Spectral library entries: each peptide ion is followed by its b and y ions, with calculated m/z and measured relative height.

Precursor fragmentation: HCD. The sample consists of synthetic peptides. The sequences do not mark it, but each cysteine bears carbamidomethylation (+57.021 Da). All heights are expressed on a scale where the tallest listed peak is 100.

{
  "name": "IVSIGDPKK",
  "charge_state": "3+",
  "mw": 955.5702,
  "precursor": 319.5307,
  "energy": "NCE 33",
  "mz": [147.113, 186.634, 213.160, 275.208, 300.192, 329.200, 372.261, 487.287, 544.309, 657.393, 744.425],
  "intensity": [15, 24, 9, 23, 3, 1, 100, 2, 29, 9, 13],
  "annotation": ["y1+", "y3++", "b2+", "y2+", "b3+", "y6++", "y3+", "y4+", "y5+", "y6+", "y7+"]
}

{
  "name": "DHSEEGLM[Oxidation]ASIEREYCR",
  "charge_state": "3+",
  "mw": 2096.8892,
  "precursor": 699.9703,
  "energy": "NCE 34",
  "mz": [175.119, 235.088, 253.093, 328.120, 335.150, 340.125, 392.182, 456.703, 458.179, 469.168, 498.213, 513.245, 556.761, 592.280, 598.210, 627.255, 655.232, 658.277, 665.798, 722.340, 750.850, 768.316, 815.372, 879.893, 923.409, 1112.515],
  "intensity": [13, 10, 100, 1, 1, 11, 5, 1, 1, 4, 5, 2, 2, 5, 3, 3, 2, 1, 2, 1, 9, 2, 7, 9, 25, 1],
  "annotation": ["y1+", "b4++", "b2+", "b6++", "y2+", "b3+", "y5++", "y6++", "b8++", "b4+", "y3+", "y7++", "y8++", "y9++", "b5+", "y4+", "b6+", "b12++", "y10++", "y11++", "y12++", "b7+", "y13++", "y14++", "y15++", "y8+"]
}

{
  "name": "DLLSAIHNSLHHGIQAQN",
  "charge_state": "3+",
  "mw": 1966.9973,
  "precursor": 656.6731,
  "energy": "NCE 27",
  "mz": [133.061, 229.118, 261.119, 332.156, 342.202, 429.234, 460.215, 500.271, 573.299, 609.802, 678.332, 698.360, 734.874, 750.414, 754.902, 767.379, 770.392, 813.908, 818.931, 854.450, 870.450, 918.479, 1201.632, 1338.691],
  "intensity": [72, 65, 14, 7, 16, 5, 4, 5, 1, 2, 10, 12, 9, 3, 26, 2, 12, 63, 64, 89, 58, 100, 3, 1],
  "annotation": ["y1+", "b2+", "y2+", "y3+", "b3+", "b4+", "y4+", "b5+", "y5+", "y11++", "y12++", "b13++", "y13++", "b7+", "b14++", "y7+", "y14++", "y15++", "b15++", "b16++", "y16++", "b17++", "b11+", "b12+"]
}

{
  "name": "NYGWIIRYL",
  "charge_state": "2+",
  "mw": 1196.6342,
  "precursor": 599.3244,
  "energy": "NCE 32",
  "mz": [132.102, 278.114, 295.165, 335.135, 451.266, 521.214, 564.350, 634.298, 677.434, 863.514, 903.484, 920.535, 1083.599],
  "intensity": [1, 27, 3, 15, 13, 3, 30, 1, 44, 24, 2, 100, 2],
  "annotation": ["y1+", "b2+", "y2+", "b3+", "y3+", "b4+", "y4+", "b5+", "y5+", "y6+", "b7+", "y7+", "y8+"]
}

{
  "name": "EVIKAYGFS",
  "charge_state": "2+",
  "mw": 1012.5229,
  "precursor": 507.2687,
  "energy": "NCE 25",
  "mz": [106.050, 229.118, 253.118, 310.140, 342.202, 381.213, 393.213, 442.747, 454.747, 470.297, 473.203, 541.334, 544.240, 672.335, 704.398, 761.419, 785.419, 884.488, 908.488],
  "intensity": [100, 30, 28, 8, 3, 1, 8, 2, 2, 1, 7, 3, 6, 42, 7, 25, 64, 2, 19],
  "annotation": ["y1+", "b2+", "y2+", "y3+", "b3+", "b7++", "y7++", "y8++", "b8++", "b4+", "y4+", "b5+", "y5+", "y6+", "b6+", "b7+", "y7+", "y8+", "b8+"]
}

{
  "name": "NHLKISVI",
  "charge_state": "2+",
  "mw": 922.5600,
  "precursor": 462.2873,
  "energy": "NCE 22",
  "mz": [132.102, 231.170, 252.109, 318.202, 347.206, 365.193, 396.740, 431.286, 493.288, 559.381, 606.372, 672.465, 693.404, 792.473],
  "intensity": [19, 5, 20, 1, 1, 4, 100, 2, 3, 5, 4, 15, 4, 14],
  "annotation": ["y1+", "y2+", "b2+", "y3+", "b6++", "b3+", "b7++", "y4+", "b4+", "y5+", "b5+", "y6+", "b6+", "b7+"]
}